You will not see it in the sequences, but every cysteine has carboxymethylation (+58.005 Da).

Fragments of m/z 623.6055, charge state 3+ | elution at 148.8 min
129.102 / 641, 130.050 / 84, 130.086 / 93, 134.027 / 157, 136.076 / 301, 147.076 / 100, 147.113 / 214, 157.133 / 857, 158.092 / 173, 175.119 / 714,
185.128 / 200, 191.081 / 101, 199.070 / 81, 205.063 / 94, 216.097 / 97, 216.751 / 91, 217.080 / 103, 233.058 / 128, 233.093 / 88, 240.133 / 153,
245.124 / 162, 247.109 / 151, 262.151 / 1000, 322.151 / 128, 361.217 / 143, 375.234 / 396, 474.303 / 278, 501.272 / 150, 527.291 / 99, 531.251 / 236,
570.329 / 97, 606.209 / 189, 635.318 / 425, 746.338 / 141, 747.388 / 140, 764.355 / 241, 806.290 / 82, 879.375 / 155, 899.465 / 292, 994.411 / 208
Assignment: AIEKGCSQDDECVSLR - 99%
Modifications: only the fixed ones; Chemical formula: C73H121N21O32S2; Precursor neutral mass: 1867.795 Da; Order taken from the database: A1-I2, E3-Q8, S14-L15
Marked peaks: 175.119 is y1 | 375.234 is y3 | 474.303 is y4 | 635.318 is y5 | 764.355 is y6 | 879.375 is y7 | 994.411 is y8 | 185.128 is b2 | 158.092 is y1-NH3 | 157.133 is a2 | 216.097 is int SQ

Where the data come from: The study covers Callithrix jacchus and Mus musculus. The sample was digested using trypsin. Instrument: Q Exactive HF-X; fragmentation: HCD.